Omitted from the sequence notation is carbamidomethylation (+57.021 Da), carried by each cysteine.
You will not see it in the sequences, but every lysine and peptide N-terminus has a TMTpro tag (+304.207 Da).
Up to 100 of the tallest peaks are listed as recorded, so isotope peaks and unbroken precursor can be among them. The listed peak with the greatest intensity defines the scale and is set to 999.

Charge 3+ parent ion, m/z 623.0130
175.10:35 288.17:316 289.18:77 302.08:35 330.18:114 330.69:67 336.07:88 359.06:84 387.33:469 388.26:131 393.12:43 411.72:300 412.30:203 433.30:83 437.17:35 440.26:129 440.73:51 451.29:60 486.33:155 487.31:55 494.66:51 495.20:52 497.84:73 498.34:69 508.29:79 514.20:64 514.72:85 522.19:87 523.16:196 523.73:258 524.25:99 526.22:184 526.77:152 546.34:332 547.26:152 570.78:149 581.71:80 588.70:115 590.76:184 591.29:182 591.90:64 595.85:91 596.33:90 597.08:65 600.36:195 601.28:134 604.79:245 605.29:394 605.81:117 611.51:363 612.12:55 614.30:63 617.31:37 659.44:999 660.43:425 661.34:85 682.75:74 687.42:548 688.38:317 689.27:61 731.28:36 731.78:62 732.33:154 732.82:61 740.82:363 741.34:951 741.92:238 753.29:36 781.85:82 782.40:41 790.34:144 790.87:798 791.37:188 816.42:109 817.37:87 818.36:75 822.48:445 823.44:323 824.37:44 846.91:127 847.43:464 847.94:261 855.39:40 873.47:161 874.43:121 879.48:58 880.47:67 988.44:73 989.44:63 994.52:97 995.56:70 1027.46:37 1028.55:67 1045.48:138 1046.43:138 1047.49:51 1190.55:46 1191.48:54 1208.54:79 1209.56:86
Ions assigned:
175.10,y1
288.17,y2
387.33,y3
388.26,y3 isotope
411.72,b4²⁺
433.30,b1
437.17,y8²⁺
486.33,y4
487.31,y4 isotope
494.66,y9²⁺
523.73,y10²⁺
526.22,b7²⁺
546.34,b2
547.26,b2 isotope
590.76,b8²⁺
595.85,y11-H2O²⁺
600.36,y5
605.29,y11²⁺
659.44,b3
660.43,b3 isotope
687.42,y6
688.38,y6 isotope
741.34,b11²⁺
790.87,b12²⁺
816.42,y7
822.48,b4
847.43,b13²⁺
873.47,y8
879.48,b5
988.44,y9
994.52,b6
995.56,b6 isotope
1027.46,y10-H2O
1045.48,y10
1190.55,y11-H2O
1208.54,y11
Peptide: QLLYGDGESNVVLR - 0.99
Modifications: only the fixed ones
Chemical formula: C76[13C]7H136N20[15N]2O26
Monoisotopic mass: 1866.0172 Da
Precursor error: +0.0 ppm
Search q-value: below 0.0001
From protein: Protein TolB (KY5_5698, A0A291QGS9)
Organism: Streptomyces formicae
Precursor neutral mass: 1866.017 Da
Order not shown by the fragments: none

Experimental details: Organism(s): Streptomyces formicae. Digestion enzyme: trypsin. Spectra from Orbitrap Eclipse, fragmentation method CID. Fragment tolerance: 0.5 m/z.